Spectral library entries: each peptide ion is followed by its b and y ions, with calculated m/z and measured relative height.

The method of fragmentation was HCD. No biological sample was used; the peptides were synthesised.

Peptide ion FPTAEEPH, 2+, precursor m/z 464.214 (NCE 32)
1) 156.0768/30 (y1)
2) 245.1284/12 (b2)
3) 253.1295/100 (y2)
4) 382.1721/9 (y3)
5) 390.6798/58 (y7++)
6) 511.2147/10 (y4)
7) 582.2518/40 (y5)
8) 683.2995/53 (y6)
9) 780.3522/11 (y7)

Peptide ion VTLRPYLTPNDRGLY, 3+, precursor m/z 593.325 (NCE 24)
1) 182.0812/11 (y1)
2) 201.1234/7 (b2)
3) 365.7159/2 (b6++)
4) 417.7089/100 (y7++)
5) 422.2580/13 (b7++)
6) 468.2327/17 (y8++)
7) 470.3085/3 (b4)
8) 472.7818/52 (b8++)
9) 508.2878/1 (y4)
10) 623.3148/2 (y5)
11) 730.4246/10 (b6)
12) 732.8834/1 (y12++)
13) 737.3577/6 (y6)
14) 742.4044/1 (b13++)
15) 789.4254/13 (y13++)
16) 798.9465/12 (b14++)
17) 834.4105/68 (y7)
18) 839.9492/9 (y14++)
19) 843.5087/25 (b7)
20) 935.4581/6 (y8)
21) 944.5564/25 (b8)

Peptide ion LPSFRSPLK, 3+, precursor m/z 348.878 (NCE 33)
1) 147.1128/100 (y1)
2) 211.1441/11 (b2)
3) 260.1969/13 (y2)
4) 357.2496/10 (y3)
5) 374.2292/7 (y6++)
6) 393.2189/4 (b7++)
7) 417.7452/41 (y7++)
8) 444.2816/7 (y4)
9) 466.2716/31 (y8++)
10) 600.3828/10 (y5)
11) 601.3456/5 (b5)
12) 688.3777/35 (b6)
13) 747.4512/27 (y6)
14) 785.4304/22 (b7)
15) 834.4832/74 (y7)

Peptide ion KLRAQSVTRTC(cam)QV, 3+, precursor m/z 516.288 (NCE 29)
1) 118.0863/23 (y1)
2) 235.1659/1 (b4++)
3) 246.1448/5 (y2)
4) 299.1952/6 (b5++)
5) 342.7112/10 (b6++)
6) 392.2454/33 (b7++)
7) 406.1755/3 (y3)
8) 442.7693/4 (b8++)
9) 520.8198/10 (b9++)
10) 571.3436/6 (b10++)
11) 651.3589/44 (b11++)
12) 653.3383/15 (y11++)
13) 663.3243/5 (y5)
14) 684.4152/5 (b6)
15) 709.8802/69 (y12++)
16) 715.3882/100 (b12++)
17) 764.3719/47 (y6)
18) 783.4835/1 (b7)
19) 863.4404/5 (y7)
20) 950.4724/6 (y8)

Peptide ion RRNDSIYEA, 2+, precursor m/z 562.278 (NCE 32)
1) 219.0975/6 (y2)
2) 271.6433/100 (b4++)
3) 313.2095/6 (b2)
4) 315.1593/15 (b5++)
5) 371.7014/24 (b6++)
6) 382.1609/13 (y3)
7) 453.2330/31 (b7++)
8) 484.2276/5 (y8++)
9) 517.7543/83 (b8++)
10) 542.2794/28 (b4)
11) 582.2770/5 (y5)

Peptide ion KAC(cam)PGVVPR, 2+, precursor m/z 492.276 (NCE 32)
1) 175.1190/8 (y1)
2) 200.1394/7 (b2)
3) 272.1717/10 (y2)
4) 312.6950/10 (y6++)
5) 360.1700/19 (b3)
6) 371.2401/7 (y3)
7) 392.7104/27 (y7++)
8) 470.3085/3 (y4)
9) 527.3300/11 (y5)
10) 613.3126/2 (b6)
11) 624.3828/100 (y6)
12) 712.3810/4 (b7)
13) 784.4134/34 (y7)
14) 855.4506/39 (y8)

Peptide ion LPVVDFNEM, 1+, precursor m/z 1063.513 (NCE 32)
1) 211.1441/80 (b2)
2) 279.1009/5 (y2)
3) 310.2125/100 (b3)
4) 393.1439/8 (y3)
5) 409.2809/38 (b4)
6) 524.3079/73 (b5)
7) 540.2123/5 (y4)
8) 671.3763/20 (b6)
9) 754.3076/5 (y6)
10) 785.4192/15 (b7)
11) 914.4618/17 (b8)
12) 950.4288/11 (y8)

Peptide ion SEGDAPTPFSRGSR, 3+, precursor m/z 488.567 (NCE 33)
1) 175.1190/3 (y1)
2) 217.0819/20 (b2)
3) 274.1034/3 (b3)
4) 319.1725/1 (y3)
5) 389.1303/2 (b4)
6) 403.7170/13 (y7++)
7) 454.2408/4 (y8++)
8) 502.7672/52 (y9++)
9) 538.2858/100 (y10++)
10) 595.7993/9 (y11++)
11) 624.3100/66 (y12++)
12) 688.8313/3 (y13++)
13) 806.4268/2 (y7)

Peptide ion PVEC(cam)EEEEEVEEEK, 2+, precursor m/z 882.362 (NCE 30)
1) 147.1128/16 (y1)
2) 197.1284/100 (b2)
3) 276.1554/35 (y2)
4) 326.1711/81 (b3)
5) 405.1980/24 (y3)
6) 486.2017/26 (b4)
7) 534.2406/57 (y4)
8) 615.2443/21 (b5)
9) 633.3090/38 (y5)
10) 719.7800/10 (y11++)
11) 744.2869/23 (b6)
12) 762.3516/24 (y6)
13) 784.3013/6 (y12++)
14) 873.3295/50 (b7)
15) 891.3942/37 (y7)
16) 1002.3721/19 (b8)
17) 1020.4368/42 (y8)
18) 1131.4147/41 (b9)
19) 1149.4794/45 (y9)
20) 1230.4830/11 (b10)
21) 1278.5220/35 (y10)
22) 1359.5256/5 (b11)
23) 1438.5526/52 (y11)
24) 1567.5952/73 (y12)
25) 1666.6636/15 (y13)

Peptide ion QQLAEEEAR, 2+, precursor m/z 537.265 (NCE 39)
1) 175.1190/29 (y1)
2) 246.1561/58 (y2)
3) 257.1244/12 (b2)
4) 370.2085/2 (b3)
5) 375.1987/18 (y3)
6) 504.2412/37 (y4)
7) 633.2839/56 (y5)
8) 704.3210/100 (y6)
9) 817.4050/87 (y7)
10) 945.4636/5 (y8)